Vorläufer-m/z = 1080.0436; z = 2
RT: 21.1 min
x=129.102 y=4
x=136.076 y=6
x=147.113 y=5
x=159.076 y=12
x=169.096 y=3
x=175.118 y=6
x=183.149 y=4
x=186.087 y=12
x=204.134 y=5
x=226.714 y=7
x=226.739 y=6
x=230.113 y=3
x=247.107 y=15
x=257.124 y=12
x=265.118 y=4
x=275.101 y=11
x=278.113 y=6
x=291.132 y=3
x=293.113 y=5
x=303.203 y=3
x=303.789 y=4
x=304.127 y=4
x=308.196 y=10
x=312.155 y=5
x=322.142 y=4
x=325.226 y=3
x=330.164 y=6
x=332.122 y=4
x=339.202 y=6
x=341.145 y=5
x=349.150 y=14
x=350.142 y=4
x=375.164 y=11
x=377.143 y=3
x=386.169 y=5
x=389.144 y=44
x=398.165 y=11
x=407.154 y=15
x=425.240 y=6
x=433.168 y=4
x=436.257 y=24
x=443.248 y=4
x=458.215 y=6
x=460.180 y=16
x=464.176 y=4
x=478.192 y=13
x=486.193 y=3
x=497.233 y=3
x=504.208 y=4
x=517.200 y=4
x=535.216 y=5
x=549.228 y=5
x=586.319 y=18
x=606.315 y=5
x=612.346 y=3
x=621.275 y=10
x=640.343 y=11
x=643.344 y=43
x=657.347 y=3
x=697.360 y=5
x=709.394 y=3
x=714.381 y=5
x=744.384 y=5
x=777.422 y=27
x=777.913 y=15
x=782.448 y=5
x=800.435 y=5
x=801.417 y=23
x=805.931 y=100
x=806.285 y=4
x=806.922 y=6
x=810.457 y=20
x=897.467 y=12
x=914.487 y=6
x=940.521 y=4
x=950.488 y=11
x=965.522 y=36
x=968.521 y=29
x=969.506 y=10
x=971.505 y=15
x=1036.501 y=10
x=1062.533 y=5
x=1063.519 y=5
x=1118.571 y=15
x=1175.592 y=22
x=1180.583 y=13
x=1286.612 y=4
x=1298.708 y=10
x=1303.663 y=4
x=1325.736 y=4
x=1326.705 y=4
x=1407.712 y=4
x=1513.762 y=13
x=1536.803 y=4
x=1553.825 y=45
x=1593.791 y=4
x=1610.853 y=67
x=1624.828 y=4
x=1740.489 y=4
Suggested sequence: EYNAAPPLQGFGISAPD[+57.0215]QVK - low, 60% / something else - low, 40%
Ions assigned:
ion	m/z
y1	147.11
y5	643.34
y6	714.38
y7	801.42
y8	914.49
y9	971.51
y10	1118.57
y11	1175.59
y12	1303.66
y15	1610.85
y15++	805.93
b2	293.11
b3	407.15
b4	478.19
b5	549.23
y1-H2O	129.10
y6-NH3	697.36
y8-NH3	897.47
y12-NH3	1286.61
b2-H2O	275.10
b3-H2O	389.14
b4-H2O	460.18
a2	265.12
SA internal	159.08
AP internal	169.10
NA internal	186.09
NAA internal	257.12
YN internal	278.11
PPL internal	308.20
PLQ internal	339.20
APD[+57.0215] internal	341.15
YNA internal	349.15
PD[+57.0215]Q internal	398.17
PPLQ internal	436.26
PD[+57.0215]QV internal	497.23
PPLQGF internal	640.34
immonium Y	136.08

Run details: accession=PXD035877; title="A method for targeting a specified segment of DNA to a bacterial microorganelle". Sampled organism(s): Escherichia coli. Cleaved with trypsin. The method of fragmentation was HCD.